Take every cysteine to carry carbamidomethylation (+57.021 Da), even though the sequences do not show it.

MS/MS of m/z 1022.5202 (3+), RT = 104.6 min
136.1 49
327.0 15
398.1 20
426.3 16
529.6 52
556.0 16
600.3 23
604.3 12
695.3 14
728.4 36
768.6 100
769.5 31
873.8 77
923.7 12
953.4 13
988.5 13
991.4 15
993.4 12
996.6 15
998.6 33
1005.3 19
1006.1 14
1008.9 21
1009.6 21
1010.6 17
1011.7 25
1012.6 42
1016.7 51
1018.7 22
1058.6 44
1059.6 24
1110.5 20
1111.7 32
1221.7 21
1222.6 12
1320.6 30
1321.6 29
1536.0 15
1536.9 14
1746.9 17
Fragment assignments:
728.4 y5+
1011.7 y8+ +GLI
1110.5 y9+ +V
556.0 y9++
1536.0 y13+
768.6 y13++
873.8 y15++ +PL
600.3 b6+
1058.6 b10+
1221.7 b11+ +Y
1320.6 b12+ +V
398.1 b4-H2O+
529.6 b5+ or b10++
1016.7 parent-H2O+++
136.1 immonium Y
1059.6 b10+ 13C
1222.6 b11+ 13C
1321.6 b12+ 13C
1536.9 y13+ 13C
Top candidate: N[Deamidated]GDKLATELDYVPLPDNVVGLIHEEWK [very likely]
Modifications: deamidation on N1
Theoretical neutral mass: 3064.5393 Da
Precursor error: -0.2 ppm
Share of listed intensity explained: 62%
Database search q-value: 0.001
Observed mass: 3064.539 Da
Order not shown by the fragments: N1-A6, T7-D10, P13-L14, P15-V18, G20-I22, H23-K27

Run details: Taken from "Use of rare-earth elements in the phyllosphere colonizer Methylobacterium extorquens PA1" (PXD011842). The origin of the sample is Methylorubrum extorquens PA1. The sample: strain: PA1; material: bacterial cells; setting: in planta (Arabidopsis thaliana phyllosphere). The enzyme used for digestion was trypsin. Measured on Orbitrap Fusion (HCD). Fragments were measured at unit resolution, so match them within 0.5 m/z.